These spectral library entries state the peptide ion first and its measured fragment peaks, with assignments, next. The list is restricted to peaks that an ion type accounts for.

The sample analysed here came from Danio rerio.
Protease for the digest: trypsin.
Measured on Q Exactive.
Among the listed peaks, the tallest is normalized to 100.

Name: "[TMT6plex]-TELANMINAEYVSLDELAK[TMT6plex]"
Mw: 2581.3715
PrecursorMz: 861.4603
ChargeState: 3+
mz: [104.053,136.076,158.093,186.087,201.087,228.135,230.170,245.077,315.130,316.151,376.276,447.313,460.261,560.397,573.345,644.382,671.431,689.439,730.431,758.425,804.466,889.465,917.552,1002.549,1004.584,1103.646,1116.589,1187.625,1299.640,1316.670]
intensity: [22.1,32.0,4.7,14.0,7.9,5.9,23.9,5.2,11.7,4.8,51.5,70.6,16.0,22.9,22.6,30.6,5.0,22.6,5.3,100.0,32.1,84.5,5.7,32.6,21.5,6.5,9.5,8.2,5.5,16.1]
assignment: ["M immonium","Y immonium","int AN-CO","int AN","int AE","int IN","intact tag","int DE","int NAE","int SLD","y1","y2","b2","y3","b3","b4","y4-H2O","y4","a5","b5","y5","b6","y6","b7","y7","y8","b8","b9","b10-NH3","b10"]
Certainty: 0.99

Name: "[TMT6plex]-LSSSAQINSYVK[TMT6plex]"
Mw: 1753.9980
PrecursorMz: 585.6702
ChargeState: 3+
mz: [101.072,136.076,230.170,343.255,376.276,475.345,517.320,576.352,604.351,638.410,675.388,725.445,775.452,803.445]
intensity: [16.6,34.2,89.9,16.6,95.6,100.0,11.1,12.2,65.2,10.7,79.3,16.6,32.2,65.1]
assignment: ["Q immonium","Y immonium","intact tag","b1","y1","y2","b3","a4","b4","y3","b5","y4","a6","b6"]
Certainty: 0.99

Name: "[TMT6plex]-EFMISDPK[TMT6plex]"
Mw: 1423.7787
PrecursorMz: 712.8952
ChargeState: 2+
mz: [230.171,331.219,358.266,359.213,376.276,473.329,478.290,506.282,609.326,637.323,750.405,952.462]
intensity: [81.5,7.4,15.9,28.8,16.1,100.0,5.3,30.1,6.4,28.3,13.6,25.2]
assignment: ["intact tag","a1","y1-H2O","b1","y1","y2","a2","b2","a3","b3","b4","b6"]
Certainty: 0.99